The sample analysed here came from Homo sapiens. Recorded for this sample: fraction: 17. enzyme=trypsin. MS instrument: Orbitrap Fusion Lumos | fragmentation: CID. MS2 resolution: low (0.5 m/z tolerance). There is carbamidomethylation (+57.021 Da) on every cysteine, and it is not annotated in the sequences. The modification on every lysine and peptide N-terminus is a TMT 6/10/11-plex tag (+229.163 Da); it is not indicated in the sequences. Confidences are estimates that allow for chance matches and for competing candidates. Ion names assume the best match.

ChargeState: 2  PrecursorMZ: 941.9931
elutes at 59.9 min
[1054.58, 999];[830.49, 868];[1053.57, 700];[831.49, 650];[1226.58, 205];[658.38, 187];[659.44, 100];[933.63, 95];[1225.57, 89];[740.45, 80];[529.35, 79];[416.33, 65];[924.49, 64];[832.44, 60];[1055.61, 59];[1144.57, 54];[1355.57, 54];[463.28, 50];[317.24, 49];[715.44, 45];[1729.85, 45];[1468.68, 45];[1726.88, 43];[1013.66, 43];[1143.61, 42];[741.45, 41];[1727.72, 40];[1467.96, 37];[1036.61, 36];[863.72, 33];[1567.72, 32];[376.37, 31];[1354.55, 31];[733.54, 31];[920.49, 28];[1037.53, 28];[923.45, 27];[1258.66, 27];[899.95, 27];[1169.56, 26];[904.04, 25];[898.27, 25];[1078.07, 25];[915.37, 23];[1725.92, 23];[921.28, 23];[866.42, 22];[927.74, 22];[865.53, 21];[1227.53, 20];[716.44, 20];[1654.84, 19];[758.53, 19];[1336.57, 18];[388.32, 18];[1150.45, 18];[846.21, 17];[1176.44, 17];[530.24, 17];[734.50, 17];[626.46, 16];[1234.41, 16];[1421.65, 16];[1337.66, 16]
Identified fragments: {"376.37": "y1", "463.28": "y2", "626.46": "y3", "740.45": "y4", "1053.57": "y7", "1225.57": "y9", "1354.55": "y10", "317.24": "b1", "416.33": "b2", "529.35": "b3", "658.38": "b4", "715.44": "b5", "830.49": "b6", "1143.61": "b9", "1036.61": "y7-NH3", "388.32": "a2", "530.24": "b3 isotope", "659.44": "b4 isotope", "716.44": "b5 isotope", "741.45": "y4 isotope", "1037.53": "y7-NH3 isotope"}
Candidates, best first:
  SVLEGDPSENYSK (confidence 99%)
PTMs: only the fixed ones
Theoretical neutral mass: 1881.9726 Da
Mass error: -0.5 ppm
Share of listed intensity explained: 45%
Backbone bonds with an ion: 10 of 12
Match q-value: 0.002
Protein's organism: Homo sapiens
Observed mass: 1881.972 Da
Peptide ends: one end was not made by the enzyme